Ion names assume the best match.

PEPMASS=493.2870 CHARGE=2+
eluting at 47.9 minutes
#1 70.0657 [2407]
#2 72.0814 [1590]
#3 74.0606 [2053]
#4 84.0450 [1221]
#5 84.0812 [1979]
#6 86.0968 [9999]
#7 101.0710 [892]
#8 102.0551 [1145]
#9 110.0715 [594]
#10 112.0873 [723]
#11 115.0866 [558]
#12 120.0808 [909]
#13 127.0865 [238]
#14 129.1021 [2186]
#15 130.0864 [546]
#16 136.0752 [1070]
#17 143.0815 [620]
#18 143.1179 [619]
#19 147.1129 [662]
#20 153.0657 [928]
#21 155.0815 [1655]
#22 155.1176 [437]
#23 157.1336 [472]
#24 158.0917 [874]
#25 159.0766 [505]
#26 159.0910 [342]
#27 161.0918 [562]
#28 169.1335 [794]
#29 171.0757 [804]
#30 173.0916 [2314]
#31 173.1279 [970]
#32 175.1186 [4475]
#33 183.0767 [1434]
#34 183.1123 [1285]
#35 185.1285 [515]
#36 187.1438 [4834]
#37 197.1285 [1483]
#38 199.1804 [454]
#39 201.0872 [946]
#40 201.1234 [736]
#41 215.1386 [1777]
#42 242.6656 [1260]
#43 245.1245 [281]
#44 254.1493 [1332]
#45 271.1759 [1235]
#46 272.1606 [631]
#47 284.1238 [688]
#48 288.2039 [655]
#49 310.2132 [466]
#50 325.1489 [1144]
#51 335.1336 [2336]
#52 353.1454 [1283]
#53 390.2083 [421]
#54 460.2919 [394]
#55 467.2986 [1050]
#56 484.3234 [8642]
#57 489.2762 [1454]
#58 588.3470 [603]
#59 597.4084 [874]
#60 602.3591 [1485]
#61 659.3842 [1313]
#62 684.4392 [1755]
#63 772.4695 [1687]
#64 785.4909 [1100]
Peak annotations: 70.07 is imm(P), 72.08 is imm(V), 74.06 is imm(T), 84.05 is imm(E-H2O), 86.10 is imm(L/I), 102.06 is a1, 112.09 is imm(R-NH3), 158.09 is y1-NH3, 169.13 is int(PV-CO), 173.09 is a2, 173.13 is int(SL-CO), 175.12 is y1, 183.08 is b2-H2O, 183.11 is int(SL-H2O), 197.13 is int(PV), 201.09 is b2, 201.12 is int(SL), 242.67 is y4++, 271.18 is y2-NH3, 284.12 is b3-H2O, 288.20 is y2, 310.21 is int(LPV), 467.30 is y4-NH3, 484.32 is y4, 597.41 is y5, 684.44 is y6, 785.49 is y7
Match: EATSLPVLR - 99%
Modified residues: none
Intensity explained: 58%
Bonds covered: 6 of 8
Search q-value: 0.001
Source protein: Indole-3-glycerol phosphate synthase (trpC, A0A1I7NW59)
Protein positions: 112-120
Precursor neutral mass: 984.559 Da
Order not fixed by the main ion series: E1-A2, P6-V7

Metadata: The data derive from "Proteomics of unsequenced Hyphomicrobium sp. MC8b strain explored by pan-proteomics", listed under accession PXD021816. This sample is of Hyphomicrobium sp. MC8b origin. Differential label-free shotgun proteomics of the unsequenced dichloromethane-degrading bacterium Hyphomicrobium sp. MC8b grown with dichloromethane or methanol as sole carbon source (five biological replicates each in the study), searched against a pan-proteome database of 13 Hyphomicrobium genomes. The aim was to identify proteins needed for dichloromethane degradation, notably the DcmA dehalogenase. Recorded for this sample: strain: MC8b; material: cells; medium: mineral minimal medium; time: exponential phase; genome: PRJEB40967. Digested with trypsin. Recorded on Q Exactive HF.